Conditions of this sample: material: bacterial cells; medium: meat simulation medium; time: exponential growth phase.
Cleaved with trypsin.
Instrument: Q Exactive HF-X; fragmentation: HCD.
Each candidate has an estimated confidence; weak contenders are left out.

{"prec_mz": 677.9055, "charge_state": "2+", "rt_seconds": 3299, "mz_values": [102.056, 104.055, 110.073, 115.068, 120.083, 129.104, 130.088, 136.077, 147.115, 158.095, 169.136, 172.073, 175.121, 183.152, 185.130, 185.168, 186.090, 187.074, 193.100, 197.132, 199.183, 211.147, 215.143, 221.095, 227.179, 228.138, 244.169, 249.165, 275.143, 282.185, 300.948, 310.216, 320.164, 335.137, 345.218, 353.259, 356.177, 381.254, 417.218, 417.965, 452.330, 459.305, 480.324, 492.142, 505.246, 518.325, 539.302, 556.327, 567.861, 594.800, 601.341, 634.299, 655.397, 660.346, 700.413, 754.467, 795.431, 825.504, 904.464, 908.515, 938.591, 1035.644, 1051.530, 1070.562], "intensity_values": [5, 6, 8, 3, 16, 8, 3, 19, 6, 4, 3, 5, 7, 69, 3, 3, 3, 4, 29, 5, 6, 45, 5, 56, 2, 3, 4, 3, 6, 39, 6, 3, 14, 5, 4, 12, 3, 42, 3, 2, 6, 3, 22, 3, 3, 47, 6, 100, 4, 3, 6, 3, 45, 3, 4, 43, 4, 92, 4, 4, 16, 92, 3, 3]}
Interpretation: GYVPIAVVPGLNR, probability 99%
Mods: none | Elemental formula: C63H103N17O16 | Calculated monoisotopic mass: 1353.7769 Da | Mass error: +14.4 ppm | Share of listed intensity explained: 83% | Bonds covered: 8 of 12 | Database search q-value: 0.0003
Fragment annotation:
136.077: Y immonium
158.095: y1-NH3
169.136: internal-VP-CO
175.121: y1
183.152: internal-PI-CO
185.130: internal-IA
193.100: a2
197.132: internal-VP
211.147: internal-PI
221.095: b2
228.138: internal-LN
282.185: internal-PIA
310.216: internal-VPI
320.164: b3
381.254: internal-VPIA
417.218: b4
480.324: internal-PIAVV
518.325: y10²⁺
539.302: y5-NH3
556.327: y5
567.861: y11²⁺
601.341: b6
655.397: y6
700.413: b7
754.467: y7
825.504: y8
938.591: y9
1035.644: y10